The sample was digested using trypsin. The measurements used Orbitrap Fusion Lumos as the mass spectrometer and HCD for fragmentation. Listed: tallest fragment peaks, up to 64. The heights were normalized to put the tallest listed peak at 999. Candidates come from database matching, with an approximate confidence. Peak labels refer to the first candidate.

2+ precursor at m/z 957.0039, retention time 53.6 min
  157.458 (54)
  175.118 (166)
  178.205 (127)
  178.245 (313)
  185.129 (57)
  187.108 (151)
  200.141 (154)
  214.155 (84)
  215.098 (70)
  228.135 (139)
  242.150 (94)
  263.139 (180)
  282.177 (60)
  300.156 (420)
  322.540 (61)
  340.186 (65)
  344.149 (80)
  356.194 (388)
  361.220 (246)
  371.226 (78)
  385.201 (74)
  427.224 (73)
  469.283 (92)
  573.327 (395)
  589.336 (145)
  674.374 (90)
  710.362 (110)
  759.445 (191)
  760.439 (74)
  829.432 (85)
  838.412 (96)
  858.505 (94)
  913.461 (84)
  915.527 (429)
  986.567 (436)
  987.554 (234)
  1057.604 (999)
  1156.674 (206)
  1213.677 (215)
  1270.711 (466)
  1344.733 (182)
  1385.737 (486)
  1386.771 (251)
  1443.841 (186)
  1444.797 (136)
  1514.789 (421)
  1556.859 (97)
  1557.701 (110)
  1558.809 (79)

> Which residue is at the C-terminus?
Arginine, i.e. R.

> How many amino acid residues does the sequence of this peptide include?
20 amino acid residues.

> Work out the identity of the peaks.
175.118: y1+ +R; 361.220: y3+ +SV; 589.336: y5+ +LD; 759.445: y7+ +AV; 858.505: y8+ +V; 915.527: y9+ +G; 986.567: y10+ +A; 1057.604: y11+ +A; 1156.674: y12+ +V; 1213.677: y13+ +G; 1270.711: y14+ +G; 1385.737: y15+ +D; 1514.789: y16+ +E; 185.129: b2+ +LA; 300.156: b3+ +D; 187.108: internal-SV; 228.135: internal-GVA; 242.150: internal-VAA; 344.149: internal-DVE

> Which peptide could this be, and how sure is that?
LADVEDGGVAAGVAVLDSVR, 0.99

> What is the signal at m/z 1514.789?
The peak at m/z 1514.789 comes from y16+, that is, the last 16 residues (EDGGVAAGVAVLDSVR), charge 1+.

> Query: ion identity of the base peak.
You are looking at y11+ at m/z 1057.604, which corresponds to the last 11 residues (AAGVAVLDSVR), charge 1+.

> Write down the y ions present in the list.
y1, y3, y5, y7, y8, y9, y10, y11, y12, y13, y14, y15 and y16.

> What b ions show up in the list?
b2 and b3.